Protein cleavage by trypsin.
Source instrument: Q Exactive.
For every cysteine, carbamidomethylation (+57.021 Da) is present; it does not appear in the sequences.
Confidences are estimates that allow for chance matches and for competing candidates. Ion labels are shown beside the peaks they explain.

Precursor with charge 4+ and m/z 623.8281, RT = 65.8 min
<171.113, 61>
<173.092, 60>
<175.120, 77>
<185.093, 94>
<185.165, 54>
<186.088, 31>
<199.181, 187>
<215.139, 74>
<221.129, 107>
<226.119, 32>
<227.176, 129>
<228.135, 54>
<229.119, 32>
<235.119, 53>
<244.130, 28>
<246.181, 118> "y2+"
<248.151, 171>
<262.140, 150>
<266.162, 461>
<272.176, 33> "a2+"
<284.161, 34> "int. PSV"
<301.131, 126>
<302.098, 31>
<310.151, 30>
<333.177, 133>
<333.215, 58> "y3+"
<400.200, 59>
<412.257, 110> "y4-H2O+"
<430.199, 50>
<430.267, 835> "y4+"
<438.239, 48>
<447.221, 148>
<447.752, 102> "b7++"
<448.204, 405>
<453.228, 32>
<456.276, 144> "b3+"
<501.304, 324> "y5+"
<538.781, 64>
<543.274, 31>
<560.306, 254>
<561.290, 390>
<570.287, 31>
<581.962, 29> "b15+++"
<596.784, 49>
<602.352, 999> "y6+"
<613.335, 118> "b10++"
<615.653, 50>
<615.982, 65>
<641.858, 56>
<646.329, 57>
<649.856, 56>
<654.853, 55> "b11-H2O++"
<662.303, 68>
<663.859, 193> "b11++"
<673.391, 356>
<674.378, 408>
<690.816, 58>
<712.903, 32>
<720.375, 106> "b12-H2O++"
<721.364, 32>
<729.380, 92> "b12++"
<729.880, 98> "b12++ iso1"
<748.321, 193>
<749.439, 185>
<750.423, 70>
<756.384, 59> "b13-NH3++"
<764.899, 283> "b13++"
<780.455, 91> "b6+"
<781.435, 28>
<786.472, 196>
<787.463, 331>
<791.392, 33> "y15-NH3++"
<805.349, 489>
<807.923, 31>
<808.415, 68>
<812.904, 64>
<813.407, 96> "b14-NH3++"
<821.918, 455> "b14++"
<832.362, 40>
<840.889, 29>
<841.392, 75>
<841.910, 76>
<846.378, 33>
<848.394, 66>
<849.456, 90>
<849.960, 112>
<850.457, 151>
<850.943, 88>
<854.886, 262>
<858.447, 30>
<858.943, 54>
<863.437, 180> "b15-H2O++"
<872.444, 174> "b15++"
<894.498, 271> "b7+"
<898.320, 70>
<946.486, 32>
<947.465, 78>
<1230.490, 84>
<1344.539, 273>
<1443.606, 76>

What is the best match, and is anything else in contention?
IWRPLNNPPHTMANTFTAPSVK
Posterior probability: 99%

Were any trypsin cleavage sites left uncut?
No, none.

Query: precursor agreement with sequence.
Referenced to the computed m/z of 623.8271, the error is +1.5 ppm.